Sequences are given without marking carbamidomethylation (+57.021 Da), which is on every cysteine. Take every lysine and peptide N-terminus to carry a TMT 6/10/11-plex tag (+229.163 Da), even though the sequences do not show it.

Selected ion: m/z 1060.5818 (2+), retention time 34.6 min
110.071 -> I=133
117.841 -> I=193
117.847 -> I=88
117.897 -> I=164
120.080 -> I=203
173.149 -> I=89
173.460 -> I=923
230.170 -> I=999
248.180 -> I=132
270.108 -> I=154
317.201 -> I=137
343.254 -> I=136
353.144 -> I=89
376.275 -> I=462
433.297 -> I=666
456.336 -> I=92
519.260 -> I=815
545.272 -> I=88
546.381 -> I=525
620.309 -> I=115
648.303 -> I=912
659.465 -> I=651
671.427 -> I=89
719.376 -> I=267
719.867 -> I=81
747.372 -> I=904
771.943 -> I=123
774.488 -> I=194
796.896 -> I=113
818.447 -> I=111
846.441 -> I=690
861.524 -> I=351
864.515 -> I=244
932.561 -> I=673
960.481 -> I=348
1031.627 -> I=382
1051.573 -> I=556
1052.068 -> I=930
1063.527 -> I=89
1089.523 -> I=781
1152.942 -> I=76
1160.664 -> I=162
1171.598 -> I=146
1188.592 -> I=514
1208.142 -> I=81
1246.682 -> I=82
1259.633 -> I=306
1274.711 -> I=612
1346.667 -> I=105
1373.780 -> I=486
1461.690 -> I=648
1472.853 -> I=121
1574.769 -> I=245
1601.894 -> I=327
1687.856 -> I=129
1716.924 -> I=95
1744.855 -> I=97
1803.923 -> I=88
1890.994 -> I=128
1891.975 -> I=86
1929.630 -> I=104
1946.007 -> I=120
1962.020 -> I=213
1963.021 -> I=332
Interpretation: SSDEVVNEVASDILGK, confident, 99%
Modified residues: only the fixed ones | Matched intensity: 76% | Backbone bonds with an ion: 15 of 15 | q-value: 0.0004 | From protein: Dynein axonemal heavy chain 7 (DNAH7, Q8WXX0) | Residues: 3744-3759 | Species: Homo sapiens | Stretches of unproven order: none
Ion assignments: 230.170 is cleaved tag; 317.201 is b1; 376.275 is y1; 433.297 is y2; 519.260 is b3; 546.381 is y3; 620.309 is a4; 648.303 is b4; 659.465 is y4; 719.376 is a5; 747.372 is b5; 774.488 is y5; 818.447 is a6; 846.441 is b6; 861.524 is y6; 932.561 is y7; 960.481 is b7; 1031.627 is y8; 1051.573 is precursor-H2O++; 1052.068 is precursor-NH3++; 1089.523 is b8; 1160.664 is y9; 1188.592 is b9; 1259.633 is b10; 1274.711 is y10; 1346.667 is b11; 1373.780 is y11; 1461.690 is b12; 1472.853 is y12; 1574.769 is b13; 1601.894 is y13; 1687.856 is b14; 1716.924 is y14

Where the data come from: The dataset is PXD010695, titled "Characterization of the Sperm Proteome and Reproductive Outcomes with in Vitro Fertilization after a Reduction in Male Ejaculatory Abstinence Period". Origin (species): Homo sapiens. Sample conditions: material: sperm from semen; clinical group: normal. Protein digestion was performed with trypsin. Acquired on Orbitrap Fusion with HCD.